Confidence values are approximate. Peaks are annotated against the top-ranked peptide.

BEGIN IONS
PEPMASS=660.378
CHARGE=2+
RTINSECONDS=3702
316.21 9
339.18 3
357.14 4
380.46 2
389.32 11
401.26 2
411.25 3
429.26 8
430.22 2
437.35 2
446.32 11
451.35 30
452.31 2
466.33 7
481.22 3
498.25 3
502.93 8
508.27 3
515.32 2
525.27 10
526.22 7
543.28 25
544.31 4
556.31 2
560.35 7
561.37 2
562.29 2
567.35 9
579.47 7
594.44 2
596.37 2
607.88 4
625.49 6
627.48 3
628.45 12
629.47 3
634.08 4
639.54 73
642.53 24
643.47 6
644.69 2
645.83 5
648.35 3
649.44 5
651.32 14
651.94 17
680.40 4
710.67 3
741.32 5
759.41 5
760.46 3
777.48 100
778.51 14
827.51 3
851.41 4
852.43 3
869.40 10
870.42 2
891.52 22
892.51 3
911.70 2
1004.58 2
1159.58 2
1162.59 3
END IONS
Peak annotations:
b3: 316.21
y4++: 389.32
a4: 401.26
b4-H2O: 411.25
b4: 429.26
b4 13C: 430.22
y5++: 446.32
y1: 451.35
y1 13C: 452.31
y6++: 502.93
a5: 515.32
b5-H2O: 525.27
b5: 543.28
b5 13C: 544.31
y7++: 567.35
y2: 579.47
parent-H2O++: 651.32
y3: 680.40
b7: 741.32
y4-H2O: 759.41
y4: 777.48
y4 13C: 778.51
b8-H2O: 851.41
b8: 869.40
b8 13C: 870.42
y5: 891.52
y5 13C: 892.51
y6: 1004.58
Leading candidate: SVELNPTQK[TMTpro] 99%
Mods: a TMTpro tag on K9 | Chemical formula: C51[13C]7H99N13[15N]2O19 | Calculated monoisotopic mass: 1318.7417 Da | Cleavages seen: 7 of 8 | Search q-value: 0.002 | Measured neutral mass: 1318.741 Da | Order not fixed by the main ion series: S1-V2

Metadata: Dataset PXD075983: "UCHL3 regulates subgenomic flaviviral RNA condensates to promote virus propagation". Sample origin: Homo sapiens. Sample conditions: strain: HEK293; material: streptavidin pulldown of cell lysate; extract: biotinylated proteins (BASU proximity labelling, streptavidin enrichment); mixed conditions: ZIKV sfRNA-BoxB or control RNA motif, Zika virus or mock infection. The enzyme used for digestion was trypsin. Note that the data were acquired on Q Exactive HF with CID fragmentation. Fragments were measured at unit resolution, so match them within 0.5 m/z.